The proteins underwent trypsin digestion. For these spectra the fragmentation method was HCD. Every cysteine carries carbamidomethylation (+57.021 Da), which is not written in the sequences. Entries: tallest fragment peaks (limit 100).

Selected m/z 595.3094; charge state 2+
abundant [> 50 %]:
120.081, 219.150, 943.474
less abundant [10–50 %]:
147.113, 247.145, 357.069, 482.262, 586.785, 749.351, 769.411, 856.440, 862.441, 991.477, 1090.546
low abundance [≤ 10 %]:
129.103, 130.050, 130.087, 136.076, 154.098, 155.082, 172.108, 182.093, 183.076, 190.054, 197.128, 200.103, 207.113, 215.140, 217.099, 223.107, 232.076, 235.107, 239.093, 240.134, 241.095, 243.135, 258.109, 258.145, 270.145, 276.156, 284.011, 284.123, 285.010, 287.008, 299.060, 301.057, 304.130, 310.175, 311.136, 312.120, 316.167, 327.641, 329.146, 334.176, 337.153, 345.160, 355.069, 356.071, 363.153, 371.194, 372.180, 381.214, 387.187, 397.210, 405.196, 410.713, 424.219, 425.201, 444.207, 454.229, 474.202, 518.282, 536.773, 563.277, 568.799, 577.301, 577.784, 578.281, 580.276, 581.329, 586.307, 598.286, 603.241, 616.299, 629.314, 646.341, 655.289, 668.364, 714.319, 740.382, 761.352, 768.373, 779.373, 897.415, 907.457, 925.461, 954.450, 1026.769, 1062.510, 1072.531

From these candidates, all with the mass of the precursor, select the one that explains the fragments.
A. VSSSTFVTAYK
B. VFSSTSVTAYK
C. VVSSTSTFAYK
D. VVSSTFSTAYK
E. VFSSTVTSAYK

Result: B, VFSSTSVTAYK.

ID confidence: near certain
Annotation:
| m/z | ion |
|---|---|
| 943.47 | y9 |
| 219.15 | a2 |
| 120.08 | Imm-F |
| 247.15 | b2 |
| 482.26 | y4 |
| 856.44 | y8 |
| 1090.55 | y10 |
| 769.41 | y7 |
| 862.44 | b9-H2O |
| 147.11 | y1 |
| 668.36 | y6 |
| 381.21 | y3 |
| 310.18 | y2 |
| 129.10 | y1-H2O |
| 536.77 | y10-H2O++ |
| 235.11 | int FS |
| 581.33 | y5 |
| 334.18 | b3 |
| 925.46 | y9-H2O |
| 586.31 | precursor-H2O++ |
| 1072.53 | y10-H2O |
| 130.09 | y1-NH3 |
| 207.11 | int FS-CO |
| 316.17 | b3-H2O |
| 363.15 | int SSTS |
| 217.10 | int FS-H2O |
| 136.08 | Imm-Y |